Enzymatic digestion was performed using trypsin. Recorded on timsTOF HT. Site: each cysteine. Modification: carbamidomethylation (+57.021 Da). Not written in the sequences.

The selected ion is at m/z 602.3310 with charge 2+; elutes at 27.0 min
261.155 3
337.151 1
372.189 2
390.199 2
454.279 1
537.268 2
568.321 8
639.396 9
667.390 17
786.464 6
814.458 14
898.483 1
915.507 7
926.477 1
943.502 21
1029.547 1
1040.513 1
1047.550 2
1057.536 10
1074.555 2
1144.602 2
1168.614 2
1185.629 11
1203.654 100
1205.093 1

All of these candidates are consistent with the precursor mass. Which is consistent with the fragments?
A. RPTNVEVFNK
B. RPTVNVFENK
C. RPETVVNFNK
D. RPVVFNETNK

RPTVNVFENK, listed as B. Matching the b and y ions to the spectrum gives 5 for A, 10 for B, 4 for C and 4 for D.

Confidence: 99%
Fragment assignments: y2 = 261.155 | y3-18 = 372.189 | y3 = 390.199 | b4 = 454.279 | y4 = 537.268 | b5 = 568.321 | a6 = 639.396 | b6 = 667.390 | a7 = 786.464 | b7 = 814.458 | a8 = 915.507 | b8-17 = 926.477 | b8 = 943.502 | y9-18 = 1029.547 | b9-17 = 1040.513 | y9 = 1047.550 | b9 = 1057.536 | precursor = 1203.654